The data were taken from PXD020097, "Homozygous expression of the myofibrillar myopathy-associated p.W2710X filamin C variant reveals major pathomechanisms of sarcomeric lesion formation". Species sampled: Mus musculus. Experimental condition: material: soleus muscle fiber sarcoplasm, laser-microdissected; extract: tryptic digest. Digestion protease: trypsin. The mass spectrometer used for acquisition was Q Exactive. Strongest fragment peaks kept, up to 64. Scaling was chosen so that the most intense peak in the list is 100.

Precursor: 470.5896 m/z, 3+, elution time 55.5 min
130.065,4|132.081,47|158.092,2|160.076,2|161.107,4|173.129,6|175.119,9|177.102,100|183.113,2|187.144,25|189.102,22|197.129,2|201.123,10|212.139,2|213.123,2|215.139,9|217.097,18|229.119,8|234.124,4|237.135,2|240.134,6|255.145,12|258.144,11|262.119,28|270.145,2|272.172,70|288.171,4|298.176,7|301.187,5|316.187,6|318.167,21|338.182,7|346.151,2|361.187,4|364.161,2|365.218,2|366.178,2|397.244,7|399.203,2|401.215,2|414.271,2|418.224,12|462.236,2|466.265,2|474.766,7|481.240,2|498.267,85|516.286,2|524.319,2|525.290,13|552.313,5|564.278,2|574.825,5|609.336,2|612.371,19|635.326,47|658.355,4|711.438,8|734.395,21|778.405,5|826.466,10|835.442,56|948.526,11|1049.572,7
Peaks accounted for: 158.09 y1-NH3, 173.13 int. VT-CO, 175.12 y1, 177.10 a1, 183.11 int. VT-H2O, 187.14 int. TI-CO, 197.13 int. TI-H2O, 201.12 int. VT, 215.14 int. TI, 234.12 a2, 237.14 int. VH, 240.13 int. GVT-H2O, 255.15 y2-NH3, 258.14 int. GVT, 262.12 b2, 272.17 y2, 298.18 int. TIT-H2O, 316.19 int. TIT, 318.17 y5 2+, 338.18 int. TVH, 346.15 int. HPE-H2O, 361.19 b3, 364.16 int. HPE, 401.22 y3, 418.22 y7 2+, 462.24 b4, 474.77 y8 2+, 481.24 y4-NH3, 498.27 y4, 516.29 y9-H2O 2+, 525.29 y9 2+, 574.83 y10 2+, 635.33 y5, 658.36 b6-H2O, 734.40 y6, 835.44 y7, 948.53 y8, 1049.57 y9
Match: [Carbamidomethyl]-FGVTITVHPEPR
Confidence in the match: moderate, 70%